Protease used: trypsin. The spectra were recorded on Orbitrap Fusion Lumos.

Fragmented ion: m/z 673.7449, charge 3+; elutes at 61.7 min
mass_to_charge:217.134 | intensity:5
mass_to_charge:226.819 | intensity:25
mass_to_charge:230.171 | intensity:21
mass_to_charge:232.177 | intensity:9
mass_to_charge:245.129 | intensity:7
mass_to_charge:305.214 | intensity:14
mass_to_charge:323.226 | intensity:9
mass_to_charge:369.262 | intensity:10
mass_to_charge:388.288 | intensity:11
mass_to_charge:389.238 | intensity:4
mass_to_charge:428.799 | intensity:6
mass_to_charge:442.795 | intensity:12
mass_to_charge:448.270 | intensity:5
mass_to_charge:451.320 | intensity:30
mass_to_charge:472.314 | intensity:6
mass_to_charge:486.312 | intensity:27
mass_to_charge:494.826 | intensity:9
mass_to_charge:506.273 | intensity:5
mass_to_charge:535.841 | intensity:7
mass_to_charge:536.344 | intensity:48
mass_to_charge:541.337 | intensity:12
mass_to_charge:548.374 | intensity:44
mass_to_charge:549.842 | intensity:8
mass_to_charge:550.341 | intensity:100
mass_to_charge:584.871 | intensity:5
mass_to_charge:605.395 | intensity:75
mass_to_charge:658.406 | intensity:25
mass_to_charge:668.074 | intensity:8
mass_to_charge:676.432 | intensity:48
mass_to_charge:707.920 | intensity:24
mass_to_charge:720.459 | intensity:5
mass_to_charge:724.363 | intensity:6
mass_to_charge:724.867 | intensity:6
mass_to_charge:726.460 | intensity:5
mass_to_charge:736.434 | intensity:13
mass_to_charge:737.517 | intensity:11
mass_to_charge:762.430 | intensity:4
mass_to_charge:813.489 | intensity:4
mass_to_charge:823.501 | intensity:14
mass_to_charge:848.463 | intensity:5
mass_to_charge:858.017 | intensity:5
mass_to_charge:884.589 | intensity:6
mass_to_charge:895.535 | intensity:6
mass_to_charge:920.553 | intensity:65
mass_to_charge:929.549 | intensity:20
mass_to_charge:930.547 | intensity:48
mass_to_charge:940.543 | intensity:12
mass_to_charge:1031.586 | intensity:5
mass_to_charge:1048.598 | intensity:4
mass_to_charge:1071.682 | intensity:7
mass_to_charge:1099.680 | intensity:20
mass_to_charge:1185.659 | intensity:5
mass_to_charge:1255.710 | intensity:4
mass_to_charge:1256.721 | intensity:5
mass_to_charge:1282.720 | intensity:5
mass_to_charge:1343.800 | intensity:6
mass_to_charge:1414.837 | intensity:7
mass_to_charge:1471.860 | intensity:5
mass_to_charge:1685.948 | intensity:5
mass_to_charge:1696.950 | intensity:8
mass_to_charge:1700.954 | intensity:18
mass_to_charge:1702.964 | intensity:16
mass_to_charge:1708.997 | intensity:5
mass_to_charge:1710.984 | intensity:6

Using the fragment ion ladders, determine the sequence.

The precursor at m/z 673.7449 with charge 3+ has a neutral mass of 2018.213 Da.

The y ions, taken from the C-terminus, build up from water plus a proton (19.018):
y1 451.320: +432.302 = K(+304.21)
y2 548.374: +97.054 = P
y3 605.395: +57.021 = G
y4 676.432: +71.037 = A
y5 823.501: +147.069 = F
y6 920.553: +97.052 = P
y 1282.720: +362.167 = a stretch of undetermined residues
MH+ exceeds the last y ion by 736.50, corresponding to K(+304.21) with the terminal +304.21

Take a proton (1.007) as the start and read the b series from the N-terminus:
b1 737.517: +736.510 = K(+304.21) with the terminal +304.21
b2 884.589: +147.072 = F
b4 1099.680: +215.091 = a gap that fits N + T, or Q + S (order open)
b6 1343.800: +244.120 = a gap that fits F + P, or L/I + M (order open)
b7 1414.837: +71.037 = A
b8 1471.860: +57.023 = G
Between the last b ion and the whole peptide (MH+ - H2O): 529.35 = a gap that fits K(+304.21) + P (order open)

So far the sequence reads (tmtpro)-K(tmtpro)F(215.091 Da)PFAGPK(tmtpro), with masses in place of the unread parts.

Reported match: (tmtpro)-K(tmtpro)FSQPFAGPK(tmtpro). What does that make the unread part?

215.091: SQ, 215.091 by calculation
Calculated mass 2018.213 Da; observed 2018.213 Da.

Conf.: secure
Explained peaks: 550.341 = b4(2+); 605.395 = y3; 920.553 = y6; 676.432 = y4; 548.374 = y2; 451.320 = y1; 486.312 = b3(2+); 707.920 = b7(2+); 1099.680 = b4; 823.501 = y5; 305.214 = tag ion; 736.434 = b8(2+); 442.795 = b2(2+); 541.337 = b4-18(2+); 737.517 = b1; 369.262 = b1(2+); 668.074 = p-17(3+); 1414.837 = b7; 245.129 = int PF; 1071.682 = a4; 884.589 = b2; 1343.800 = b6; 1282.720 = y9; 1471.860 = b8; 1031.586 = y7-17; 217.134 = int PF-28